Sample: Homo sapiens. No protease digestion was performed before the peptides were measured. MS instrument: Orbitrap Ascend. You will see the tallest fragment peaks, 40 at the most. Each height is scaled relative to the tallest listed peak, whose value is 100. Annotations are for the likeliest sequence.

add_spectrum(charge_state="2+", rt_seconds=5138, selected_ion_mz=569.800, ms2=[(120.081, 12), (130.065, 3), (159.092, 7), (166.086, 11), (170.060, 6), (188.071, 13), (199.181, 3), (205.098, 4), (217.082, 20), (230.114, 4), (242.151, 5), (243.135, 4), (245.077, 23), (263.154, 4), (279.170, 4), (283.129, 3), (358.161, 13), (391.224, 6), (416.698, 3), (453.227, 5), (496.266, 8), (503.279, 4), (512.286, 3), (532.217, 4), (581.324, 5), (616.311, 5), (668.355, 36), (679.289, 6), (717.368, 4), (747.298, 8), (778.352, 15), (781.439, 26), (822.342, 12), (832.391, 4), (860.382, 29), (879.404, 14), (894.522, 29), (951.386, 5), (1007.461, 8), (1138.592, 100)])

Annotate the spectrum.
1138.592 (precursor+), 668.355 (y5+), 894.522 (y7+), 781.439 (y6+), 245.077 (b2+), 217.082 (a2+), 358.161 (b3+), 120.081 (imm(F)), 166.086 (y1+), 391.224 (y6++), 581.324 (y4+), 453.227 (y3+), 243.135 (internal EL), 503.279 (y8-H2O++), 512.286 (y8++)

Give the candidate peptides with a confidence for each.
DELLSKMRF
Assignment confidence: 0.99
Alternative assignments: nothing close

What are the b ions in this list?
b2 and b3.

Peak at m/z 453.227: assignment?
The signal at m/z 453.227 corresponds to y3+, namely the last 3 residues (MRF), charge 1+.

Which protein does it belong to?
Synapse-associated protein 1 (SYAP1, Q96A49), residues 178 to 186.